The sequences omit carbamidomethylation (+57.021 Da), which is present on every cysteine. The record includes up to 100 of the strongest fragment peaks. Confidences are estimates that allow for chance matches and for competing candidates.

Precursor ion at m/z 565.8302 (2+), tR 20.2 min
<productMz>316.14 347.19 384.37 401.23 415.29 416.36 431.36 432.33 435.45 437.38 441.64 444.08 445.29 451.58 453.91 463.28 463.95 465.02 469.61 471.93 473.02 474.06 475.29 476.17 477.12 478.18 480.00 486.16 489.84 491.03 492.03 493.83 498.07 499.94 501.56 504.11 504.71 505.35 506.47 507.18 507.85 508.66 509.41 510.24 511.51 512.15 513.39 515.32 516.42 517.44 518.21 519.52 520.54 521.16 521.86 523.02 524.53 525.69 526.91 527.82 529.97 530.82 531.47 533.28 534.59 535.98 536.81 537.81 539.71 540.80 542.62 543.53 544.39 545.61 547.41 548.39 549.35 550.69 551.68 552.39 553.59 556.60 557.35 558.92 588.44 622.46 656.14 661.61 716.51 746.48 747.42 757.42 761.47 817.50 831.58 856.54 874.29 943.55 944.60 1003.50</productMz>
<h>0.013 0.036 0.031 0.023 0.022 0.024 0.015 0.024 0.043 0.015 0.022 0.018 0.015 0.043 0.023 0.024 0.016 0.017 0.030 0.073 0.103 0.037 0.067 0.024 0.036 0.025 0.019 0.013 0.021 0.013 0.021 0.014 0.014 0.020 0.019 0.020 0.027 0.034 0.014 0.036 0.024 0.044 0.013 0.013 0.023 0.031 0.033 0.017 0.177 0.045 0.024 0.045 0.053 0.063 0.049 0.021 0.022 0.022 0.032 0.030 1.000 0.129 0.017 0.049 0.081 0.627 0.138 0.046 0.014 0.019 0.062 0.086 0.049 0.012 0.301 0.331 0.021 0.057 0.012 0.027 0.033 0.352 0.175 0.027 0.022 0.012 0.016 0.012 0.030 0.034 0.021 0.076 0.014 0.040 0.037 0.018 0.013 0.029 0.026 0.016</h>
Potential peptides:
1. VSLDQIKTAR (very high, 99%)
PTMs: none
Chemical formula: C48H87N15O16
Error: +0.3 ppm
Explained intensity: 16%
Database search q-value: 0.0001
Neutral mass: 1129.646 Da
Marked peaks:
mz,ion
347.19,y3
415.29,b4
473.02,y8++
475.29,y4
476.17,y4 M+1
516.42,y9++
543.53,b5
556.60,precursor-H2O++
588.44,y5
716.51,y6
831.58,y7

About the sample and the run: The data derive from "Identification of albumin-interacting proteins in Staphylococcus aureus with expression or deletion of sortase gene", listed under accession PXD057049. Taxon: Staphylococcus aureus. Experimental condition: genotype: srtA deletion; treatment: albumin bait; extract: albumin pull-down. Digestion of the proteins employed trypsin. Fragmentation was carried out by CID, with LTQ Orbitrap Elite as the instrument. Expect fragment mass errors of up to 0.5 m/z.